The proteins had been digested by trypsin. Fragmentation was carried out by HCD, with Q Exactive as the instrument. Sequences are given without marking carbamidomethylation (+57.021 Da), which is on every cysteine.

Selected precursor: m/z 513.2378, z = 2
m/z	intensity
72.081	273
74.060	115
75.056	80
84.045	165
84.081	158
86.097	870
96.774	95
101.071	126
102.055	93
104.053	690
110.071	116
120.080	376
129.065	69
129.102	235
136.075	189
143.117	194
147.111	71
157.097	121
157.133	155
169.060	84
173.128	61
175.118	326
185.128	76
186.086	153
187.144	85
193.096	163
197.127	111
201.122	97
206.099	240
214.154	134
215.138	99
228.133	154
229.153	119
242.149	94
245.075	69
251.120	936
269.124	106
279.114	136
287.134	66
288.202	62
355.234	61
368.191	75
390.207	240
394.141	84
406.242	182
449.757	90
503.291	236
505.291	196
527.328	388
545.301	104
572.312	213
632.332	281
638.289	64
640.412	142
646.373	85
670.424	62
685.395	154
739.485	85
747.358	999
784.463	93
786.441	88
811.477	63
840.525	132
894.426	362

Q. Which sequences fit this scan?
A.
- MFDELSQR, confident, 99%

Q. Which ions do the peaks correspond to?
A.
immonium E-H2O 84.045
immonium L/I 86.097
immonium Q 101.071
immonium E 102.055
immonium M 104.053
immonium F 120.080
internal LS-CO 173.128
y1 175.118
internal LS 201.122
internal DE 245.075
a2 251.120
b2 279.114
y3 390.207
b3 394.141
y4 503.291
y5 632.332
y6 747.358
y7 894.426

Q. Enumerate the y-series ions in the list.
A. y1, y3, y4, y5, y6 and y7.

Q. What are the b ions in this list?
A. b2 and b3.

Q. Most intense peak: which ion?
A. m/z: 747.358 | Ion: y6 | Description: the last 6 residues (DELSQR), charge 1+

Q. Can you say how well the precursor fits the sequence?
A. Error -3.6 ppm vs. calculated m/z 513.2397.